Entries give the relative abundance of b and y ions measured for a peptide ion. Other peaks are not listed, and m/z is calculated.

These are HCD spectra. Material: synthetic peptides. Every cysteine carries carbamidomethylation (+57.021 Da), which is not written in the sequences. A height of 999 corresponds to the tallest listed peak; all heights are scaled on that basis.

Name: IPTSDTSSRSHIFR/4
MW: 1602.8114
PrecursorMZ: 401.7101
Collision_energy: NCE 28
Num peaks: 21
175.119 252 y1
211.144 58 b2
218.139 42 y3++
322.187 145 y2
364.197 170 y9+++
402.539 49 y10+++
408.235 33 y6++
428.218 23 b12+++
431.550 138 y11+++
435.271 80 y3
451.751 115 y7++
465.232 139 y12+++
495.267 263 y8++
497.583 621 y13+++
514.251 30 b5
545.791 538 y9++
572.330 27 y4
603.305 429 y10++
646.821 999 y11++
697.345 958 y12++
702.330 184 b7

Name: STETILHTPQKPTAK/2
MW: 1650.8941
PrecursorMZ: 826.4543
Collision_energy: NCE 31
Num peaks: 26
147.113 95 y1
189.087 111 b2
218.150 132 y2
318.130 91 b3
319.198 79 y3
416.250 999 y4
419.177 454 b4
504.285 231 y9++
532.261 196 b5
544.345 173 y5
560.827 104 y10++
617.369 63 y11++
667.359 62 b12++
667.893 170 y12++
672.404 54 y6
753.402 102 b14++
769.457 967 y7
782.404 250 b7
870.504 660 y8
883.452 522 b8
1007.563 759 y9
1108.563 114 b10
1120.647 546 y10
1233.731 155 y11
1236.658 190 b11
1334.779 56 y12

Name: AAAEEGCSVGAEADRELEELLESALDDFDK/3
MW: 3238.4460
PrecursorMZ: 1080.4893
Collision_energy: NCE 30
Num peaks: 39
143.081 418 b2
147.113 107 y1
214.119 402 b3
262.140 150 y2
343.161 321 b4
409.208 304 y3
472.204 181 b5
524.235 331 y4
529.225 92 b6
639.262 283 y5
689.256 94 b7
752.346 322 y6
776.288 57 b8
802.336 69 b16++
823.383 262 y7
875.356 41 b9
910.415 554 y8
923.400 106 b18++
961.473 118 y16++
987.921 130 b19++
1003.415 36 b11
1018.987 66 y17++
1039.458 575 y9
1044.463 69 b20++
1054.505 144 y18++
1119.026 132 y19++
1152.542 452 y10
1154.545 201 y20++
1183.056 999 y21++
1232.590 255 y22++
1265.626 156 y11
1276.106 426 y23++
1356.121 188 y24++
1384.632 650 y25++
1394.669 138 y12
1449.153 349 y26++
1513.675 157 y27++
1523.711 112 y13
1549.193 56 y28++

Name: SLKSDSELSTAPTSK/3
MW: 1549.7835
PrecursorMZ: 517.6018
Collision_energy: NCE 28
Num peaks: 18
147.113 170 y1
201.123 90 b2
234.145 58 y2
302.669 49 y6++
346.185 66 y7++
374.180 140 b7++
430.722 96 b8++
432.245 531 y4
474.238 161 b9++
503.282 348 y5
531.277 69 b5
604.330 471 y6
618.309 114 b6
675.841 82 y13++
691.362 961 y7
747.352 999 b7
804.446 138 y8
860.436 159 b8

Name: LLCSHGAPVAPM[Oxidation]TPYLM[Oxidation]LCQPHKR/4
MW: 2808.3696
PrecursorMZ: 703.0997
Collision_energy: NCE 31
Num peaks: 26
175.119 442 y1
227.175 154 b2
303.214 84 y2
370.181 84 b7++
418.708 185 b8++
537.326 504 y4
599.813 106 y9++
601.962 485 y14+++
611.297 168 b5
665.384 135 y5
668.318 239 b6
681.344 184 y10++
729.871 748 y11++
739.356 999 b7
780.395 478 y12++
825.415 252 y6
836.395 203 b22+++
836.408 203 b8
853.912 110 y13++
902.439 482 y14++
935.477 396 b9
937.957 126 y15++
938.499 232 y7
1006.514 755 b10
1085.534 142 y8
1458.734 94 y11